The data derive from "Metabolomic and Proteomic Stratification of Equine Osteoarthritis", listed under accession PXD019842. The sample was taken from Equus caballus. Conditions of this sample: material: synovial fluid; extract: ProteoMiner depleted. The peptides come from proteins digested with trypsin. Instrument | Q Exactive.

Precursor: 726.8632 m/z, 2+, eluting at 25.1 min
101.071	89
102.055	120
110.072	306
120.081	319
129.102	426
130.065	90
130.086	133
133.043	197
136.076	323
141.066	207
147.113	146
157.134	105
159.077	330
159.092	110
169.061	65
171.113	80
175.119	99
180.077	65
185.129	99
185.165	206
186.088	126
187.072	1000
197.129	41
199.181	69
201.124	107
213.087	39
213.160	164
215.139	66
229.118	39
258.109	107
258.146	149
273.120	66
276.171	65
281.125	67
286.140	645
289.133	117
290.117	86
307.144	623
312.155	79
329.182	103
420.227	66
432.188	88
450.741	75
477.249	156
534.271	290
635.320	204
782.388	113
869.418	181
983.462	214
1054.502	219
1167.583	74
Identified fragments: 147.113: y1 +K; 307.144: y2 +C[+57.0215]; 420.227: y3 +I; 477.249: y4 +G; 534.271: y5 +G; 635.320: y6 +T; 782.388: y7 +F; 869.418: y8 +S; 983.462: y9 +N; 1054.502: y10 +A; 1167.583: y11 +L; 187.072: b2 +GE; 286.140: b3 +V; 129.102: y1-H2O; 130.086: y1-NH3; 289.133: y2-H2O; 290.117: y2-NH3; 169.061: b2-H2O; 159.077: a2; 258.146: a3; 157.134: internal LA-CO; 171.113: internal GI; 185.129: internal LA; 185.165: internal VL-CO; 186.088: internal AN; 201.124: internal EV-CO; 213.160: internal VL; 229.118: internal EV; 273.120: internal ANS; 329.182: internal TGGI; 102.055: immonium E; 120.081: immonium F; 133.043: immonium C(cam)
Hits:
1. GEVLANSFTGGIC[+57.0215]K (almost certain, 99%)
Formula: C62H101N17O21S; Explained intensity: 78%; Bond coverage: 12 of 13; Organism: Equus caballus; Precursor neutral mass: 1451.712 Da; Stretches of unproven order: G1-E2